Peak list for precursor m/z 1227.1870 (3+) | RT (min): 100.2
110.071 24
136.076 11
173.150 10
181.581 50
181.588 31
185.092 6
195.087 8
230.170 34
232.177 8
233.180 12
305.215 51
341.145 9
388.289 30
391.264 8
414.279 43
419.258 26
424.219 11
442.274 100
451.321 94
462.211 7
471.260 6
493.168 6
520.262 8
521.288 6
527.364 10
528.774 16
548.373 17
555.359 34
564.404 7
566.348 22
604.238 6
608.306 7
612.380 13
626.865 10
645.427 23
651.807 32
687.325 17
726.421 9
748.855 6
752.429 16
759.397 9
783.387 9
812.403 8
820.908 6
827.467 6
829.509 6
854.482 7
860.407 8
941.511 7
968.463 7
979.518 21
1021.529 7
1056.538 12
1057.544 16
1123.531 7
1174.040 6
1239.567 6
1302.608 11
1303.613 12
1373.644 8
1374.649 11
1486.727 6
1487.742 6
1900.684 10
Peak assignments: b1 = 442.274, y1 = 451.321, intact tag = 305.215, a1 = 414.279, b2 = 555.359, b9²⁺ = 651.807, immonium H = 110.071, y2 = 566.348, y6-H3PO4 = 979.518, b10²⁺ = 687.325, y3 = 752.429, b7 M+1 = 1057.544, b7²⁺ = 528.774, b3 = 612.380, b7 = 1056.538, b9 M+1 = 1303.613, b9 = 1302.608, b10 M+1 = 1374.649, immonium Y = 136.076, a2 = 527.364, b4 = 726.421, b7-NH3²⁺ = 520.262, b10 = 1373.644, int HG = 195.087, b6 = 941.511, b11 M+1 = 1487.742, b5 = 827.467, b11 = 1486.727, b6²⁺ = 471.260
Candidate sequences: {"[+304.2071]-HIGNTNDMDAIYNGPS[+79.9663]DVS[+79.9663]HGS[+79.9663]TWDK[+304.2071]": "less likely", "[+304.2071]-HIGNTNDMDAIYNGPS[+79.9663]DVS[+79.9663]HGST[+79.9663]WDK[+304.2071]": "less likely", "[+304.2071]-HIGNTNDMDAIY[+79.9663]NGPS[+79.9663]DVSHGS[+79.9663]TWDK[+304.2071]": "less likely", "[+304.2071]-HIGNTNDMDAIY[+79.9663]NGPSDVS[+79.9663]HGS[+79.9663]TWDK[+304.2071]": "less likely"}
Positional isomers that this scan does not fully resolve.
Protein match: Adenylyl cyclase beta (PF3D7_0802600, C0H4R1)
Residues: 1255-1280
Organism: Plasmodium falciparum

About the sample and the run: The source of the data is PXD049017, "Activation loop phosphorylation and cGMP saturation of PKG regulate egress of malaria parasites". Taxon: Plasmodium falciparum 3D7. Saponin-lysed schizonts, urea extraction, LysC/trypsin digestion, TMTpro 18-plex labelling, SMOAC (TiO2 and Fe-NTA) phosphopeptide enrichment, high-pH reversed-phase fractionation; nanoLC on 50 cm EASY-Spray column, Orbitrap DDA with HCD MS2 and SPS MS3. Protein cleavage by trypsin. The measurements used Orbitrap Eclipse as the mass spectrometer and HCD for fragmentation.